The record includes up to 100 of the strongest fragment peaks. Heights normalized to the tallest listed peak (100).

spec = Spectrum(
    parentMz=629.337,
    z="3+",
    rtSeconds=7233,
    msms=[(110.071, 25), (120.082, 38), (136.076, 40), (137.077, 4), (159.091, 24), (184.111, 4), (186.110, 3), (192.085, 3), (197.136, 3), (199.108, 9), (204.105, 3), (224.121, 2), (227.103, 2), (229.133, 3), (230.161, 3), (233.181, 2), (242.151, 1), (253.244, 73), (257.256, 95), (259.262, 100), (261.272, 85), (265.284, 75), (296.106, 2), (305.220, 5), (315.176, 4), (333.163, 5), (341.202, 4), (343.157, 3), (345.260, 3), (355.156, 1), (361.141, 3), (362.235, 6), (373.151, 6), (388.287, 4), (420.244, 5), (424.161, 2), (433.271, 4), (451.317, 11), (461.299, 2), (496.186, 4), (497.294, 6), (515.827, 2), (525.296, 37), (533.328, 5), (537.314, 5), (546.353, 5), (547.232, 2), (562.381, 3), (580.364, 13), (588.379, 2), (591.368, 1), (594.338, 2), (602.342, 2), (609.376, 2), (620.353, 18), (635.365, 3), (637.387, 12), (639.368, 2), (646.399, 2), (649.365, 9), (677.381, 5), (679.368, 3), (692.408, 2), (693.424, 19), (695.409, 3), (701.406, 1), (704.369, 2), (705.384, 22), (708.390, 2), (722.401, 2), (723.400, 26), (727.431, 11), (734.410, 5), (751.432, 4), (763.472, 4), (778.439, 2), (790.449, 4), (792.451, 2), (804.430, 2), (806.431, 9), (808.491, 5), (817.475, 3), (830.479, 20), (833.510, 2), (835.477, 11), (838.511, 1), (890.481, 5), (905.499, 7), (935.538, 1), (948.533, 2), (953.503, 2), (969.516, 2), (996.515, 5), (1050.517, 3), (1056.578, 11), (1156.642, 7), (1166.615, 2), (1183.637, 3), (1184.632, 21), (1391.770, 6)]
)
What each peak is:
- 451.32: y1 +K(+304.21)
- 580.36: y2 +E
- 727.43: y3 +F
- 890.48: y4 +Y
- 1050.52: y5 +C(+57.02)
- 362.24: b1 +(+304.21)-G
- 525.30: b2 +Y
- 723.40: b4 +PT
- 996.52: b6 +IC(+57.02)
- 705.38: b4-H2O
- 120.08: Imm-F
- 136.08: Imm-Y
Proposed peptide: (+304.21)-GYPTIC(+57.02)YFEK(+304.21)
Probability correct: 0.99
Other contenders: none found
Calculated mass: 1884.9941 Da
Matched intensity: 21%
Bonds covered: 8 of 9
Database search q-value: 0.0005
Measured neutral mass: 1884.989 Da

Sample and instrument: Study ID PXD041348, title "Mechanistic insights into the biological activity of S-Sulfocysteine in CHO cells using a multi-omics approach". This one is from Cricetulus griseus. Sample conditions: run type: fraction series; strain: CHO-K1 GS; material: cells; extract: tryptic peptides, high pH reversed-phase fraction; fraction: fraction 3. Peptides were generated by digestion with trypsin. Mass spectrometer: timsTOF Pro.